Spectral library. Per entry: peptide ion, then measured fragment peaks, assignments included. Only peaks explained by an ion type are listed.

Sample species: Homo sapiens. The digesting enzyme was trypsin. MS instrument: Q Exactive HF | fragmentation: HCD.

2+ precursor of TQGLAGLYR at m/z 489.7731
136.076 100 imm Y
175.119 13 y1
230.114 9 b2
287.136 4 b3
508.288 6 y4
579.327 8 y5
749.431 23 y7
Assignment confidence: 99%